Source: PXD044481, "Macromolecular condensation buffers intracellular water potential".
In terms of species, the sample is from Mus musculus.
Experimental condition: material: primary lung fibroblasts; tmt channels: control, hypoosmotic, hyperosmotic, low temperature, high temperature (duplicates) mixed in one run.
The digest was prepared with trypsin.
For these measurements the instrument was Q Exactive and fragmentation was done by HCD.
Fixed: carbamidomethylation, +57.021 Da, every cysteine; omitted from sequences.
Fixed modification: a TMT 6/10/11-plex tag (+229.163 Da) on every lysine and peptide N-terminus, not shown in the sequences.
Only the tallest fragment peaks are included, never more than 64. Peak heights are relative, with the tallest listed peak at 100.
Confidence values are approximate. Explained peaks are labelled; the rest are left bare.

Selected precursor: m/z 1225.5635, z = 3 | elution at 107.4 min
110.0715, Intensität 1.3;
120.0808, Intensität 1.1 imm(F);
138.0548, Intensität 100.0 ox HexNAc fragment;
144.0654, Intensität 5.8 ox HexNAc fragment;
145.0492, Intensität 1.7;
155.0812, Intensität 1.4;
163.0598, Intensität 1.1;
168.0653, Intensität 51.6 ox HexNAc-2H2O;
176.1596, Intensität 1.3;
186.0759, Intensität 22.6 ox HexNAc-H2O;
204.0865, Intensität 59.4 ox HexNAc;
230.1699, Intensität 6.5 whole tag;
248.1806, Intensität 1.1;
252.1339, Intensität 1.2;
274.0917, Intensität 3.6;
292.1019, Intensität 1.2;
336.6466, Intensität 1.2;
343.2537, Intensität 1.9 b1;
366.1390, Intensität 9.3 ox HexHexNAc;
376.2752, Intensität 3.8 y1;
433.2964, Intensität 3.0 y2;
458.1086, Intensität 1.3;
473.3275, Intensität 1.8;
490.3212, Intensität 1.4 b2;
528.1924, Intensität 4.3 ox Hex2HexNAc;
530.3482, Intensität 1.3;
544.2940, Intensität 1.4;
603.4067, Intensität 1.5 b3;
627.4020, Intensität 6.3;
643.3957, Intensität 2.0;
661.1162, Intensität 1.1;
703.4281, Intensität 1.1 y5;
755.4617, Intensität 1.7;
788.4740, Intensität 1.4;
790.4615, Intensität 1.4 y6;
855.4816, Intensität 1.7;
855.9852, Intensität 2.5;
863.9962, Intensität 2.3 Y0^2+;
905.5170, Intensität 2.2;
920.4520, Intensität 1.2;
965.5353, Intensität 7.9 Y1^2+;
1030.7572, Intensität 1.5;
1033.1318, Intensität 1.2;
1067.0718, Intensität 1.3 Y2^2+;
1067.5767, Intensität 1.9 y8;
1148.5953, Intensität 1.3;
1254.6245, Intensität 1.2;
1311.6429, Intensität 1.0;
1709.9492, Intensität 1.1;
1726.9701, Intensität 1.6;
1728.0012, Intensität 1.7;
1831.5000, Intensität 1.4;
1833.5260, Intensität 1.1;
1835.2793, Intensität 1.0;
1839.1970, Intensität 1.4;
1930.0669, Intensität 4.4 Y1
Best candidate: LFLGNYSGNVGK with an N-glycan of about 1947 Da, composition not settled, taking the precursor as the M+1 isotope peak, probable, 90%
Measured neutral mass: 3673.669 Da